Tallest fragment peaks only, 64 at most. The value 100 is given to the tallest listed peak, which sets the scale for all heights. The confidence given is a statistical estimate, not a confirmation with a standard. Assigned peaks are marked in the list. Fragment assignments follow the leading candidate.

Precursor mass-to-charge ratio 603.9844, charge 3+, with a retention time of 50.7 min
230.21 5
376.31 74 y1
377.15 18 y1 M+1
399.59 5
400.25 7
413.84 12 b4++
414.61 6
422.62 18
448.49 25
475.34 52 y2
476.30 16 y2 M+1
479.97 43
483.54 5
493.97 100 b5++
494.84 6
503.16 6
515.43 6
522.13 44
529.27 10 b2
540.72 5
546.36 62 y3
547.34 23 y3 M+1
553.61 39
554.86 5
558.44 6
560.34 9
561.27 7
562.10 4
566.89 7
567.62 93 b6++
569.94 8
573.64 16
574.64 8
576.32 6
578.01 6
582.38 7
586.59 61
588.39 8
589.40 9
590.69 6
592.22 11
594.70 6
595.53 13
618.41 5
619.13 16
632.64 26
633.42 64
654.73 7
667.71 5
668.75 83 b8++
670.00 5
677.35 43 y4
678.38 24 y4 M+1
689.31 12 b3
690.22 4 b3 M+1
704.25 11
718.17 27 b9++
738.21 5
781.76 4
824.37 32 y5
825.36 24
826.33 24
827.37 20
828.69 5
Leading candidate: [TMT6plex]-WIC[Carbamidomethyl]HC[Carbamidomethyl]FMAVK[TMT6plex] (99%)
PTMs: a TMT 6/10/11-plex tag on the N-terminus, carbamidomethylation on C3, carbamidomethylation on C5 and a TMT 6/10/11-plex tag on K10
Formula: C77[13C]8H130N18[15N]2O17S3
Calculated monoisotopic mass: 1808.9294 Da
Cleavages seen: 8 of 9
Measured neutral mass: 1808.931 Da

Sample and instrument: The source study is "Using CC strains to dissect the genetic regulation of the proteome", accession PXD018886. The sample was sourced from Mus musculus. Sample details: material: liver; strain: Collaborative Cross inbred strains (mixed); mixed: 10 Collaborative Cross mice of both sexes plus pooled reference channel. Proteolysis was carried out with trypsin. Instrument: Orbitrap Fusion Lumos; fragmentation: CID. The fragment scans are low resolution (about ±0.5 m/z).